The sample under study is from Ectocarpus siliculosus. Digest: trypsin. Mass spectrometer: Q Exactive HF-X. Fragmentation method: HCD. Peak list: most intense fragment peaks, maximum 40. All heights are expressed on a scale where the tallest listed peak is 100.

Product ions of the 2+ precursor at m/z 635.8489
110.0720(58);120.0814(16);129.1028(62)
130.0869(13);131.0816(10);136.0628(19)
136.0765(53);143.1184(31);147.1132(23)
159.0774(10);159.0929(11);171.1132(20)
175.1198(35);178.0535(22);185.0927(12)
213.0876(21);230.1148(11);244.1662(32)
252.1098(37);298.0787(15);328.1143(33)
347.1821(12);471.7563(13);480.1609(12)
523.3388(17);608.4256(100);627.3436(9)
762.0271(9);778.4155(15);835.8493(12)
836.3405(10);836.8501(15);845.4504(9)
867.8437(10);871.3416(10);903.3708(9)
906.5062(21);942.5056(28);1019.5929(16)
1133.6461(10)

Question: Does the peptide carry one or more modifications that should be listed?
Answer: No, nothing to report.

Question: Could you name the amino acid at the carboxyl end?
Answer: Arginine (R)

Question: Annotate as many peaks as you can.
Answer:
110.0720  imm H
120.0814  imm F
175.1198  y1+
252.1098  b2+
347.1821  b3-H2O+
627.3436  precursor-NH3++
778.4155  y6+
906.5062  y7+
1019.5929  y8+
1133.6461  y9+

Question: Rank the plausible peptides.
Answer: HNIKEIVFDR 0.99

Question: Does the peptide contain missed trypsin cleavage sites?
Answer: 1, C-terminal to K4.

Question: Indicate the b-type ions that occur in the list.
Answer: b2.

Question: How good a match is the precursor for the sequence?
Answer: The m/z calculates to 635.8488, so the error is +0.2 ppm.